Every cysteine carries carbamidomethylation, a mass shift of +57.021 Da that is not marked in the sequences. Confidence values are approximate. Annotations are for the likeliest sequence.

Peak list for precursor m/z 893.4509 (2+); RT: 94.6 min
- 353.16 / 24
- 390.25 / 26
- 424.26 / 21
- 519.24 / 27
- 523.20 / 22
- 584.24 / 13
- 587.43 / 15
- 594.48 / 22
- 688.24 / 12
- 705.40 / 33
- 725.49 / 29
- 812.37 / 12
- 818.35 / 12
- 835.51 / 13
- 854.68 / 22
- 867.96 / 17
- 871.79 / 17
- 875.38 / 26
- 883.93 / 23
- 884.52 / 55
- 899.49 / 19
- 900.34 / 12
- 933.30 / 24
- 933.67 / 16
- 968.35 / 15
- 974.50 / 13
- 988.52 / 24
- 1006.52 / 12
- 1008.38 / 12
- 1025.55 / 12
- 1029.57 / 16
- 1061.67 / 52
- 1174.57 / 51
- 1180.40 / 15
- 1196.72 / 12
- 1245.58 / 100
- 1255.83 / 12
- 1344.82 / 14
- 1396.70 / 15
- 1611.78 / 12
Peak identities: y3 +SQR = 390.25 | y4 +E = 519.24 | y6 +DA = 705.40 | y7 +L = 818.35 | y8 +D = 933.30 | y9 +Q = 1061.67 | y10 +L = 1174.57 | y11 +A = 1245.58 | y12 +V = 1344.82 | b7 = 725.49 | b9 +QD = 968.35 | b11 +LD = 1196.72 | b13 +AE = 1396.70 | b15 +SQ = 1611.78 | y6-NH3 = 688.24 | b3-H2O = 353.16 | b4-H2O = 424.26 | b5-H2O = 523.20 | b6-H2O = 594.48 | b8-H2O = 835.51 | a6 = 584.24 | parent-H2O++ = 884.52
Assignment: EQLAVALQDLDAESQR, probability 99%
Mods: none
Precursor error: -1.8 ppm
Intensity explained: 67%
Bonds covered: 11 of 15
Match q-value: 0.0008
Protein match: Peptidylprolyl isomerase (AB1Y20_016805, A0AB34IAT0)
Position in protein: 54-69
Species: Prymnesium parvum
Precursor neutral mass: 1784.887 Da

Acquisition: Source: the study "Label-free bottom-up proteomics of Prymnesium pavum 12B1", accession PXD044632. The specimen is from Prymnesium parvum. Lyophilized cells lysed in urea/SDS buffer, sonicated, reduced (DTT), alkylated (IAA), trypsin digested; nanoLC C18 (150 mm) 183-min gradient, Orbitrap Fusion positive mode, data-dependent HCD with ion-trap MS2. Conditions of this sample: strain: 12B1; material: lyophilized cell pellet; extract: tryptic peptides (urea/SDS lysate). The protease here was trypsin. Spectra were acquired by CID fragmentation; the instrument was Orbitrap Fusion. Fragments were measured at unit resolution, so match them within 0.5 m/z.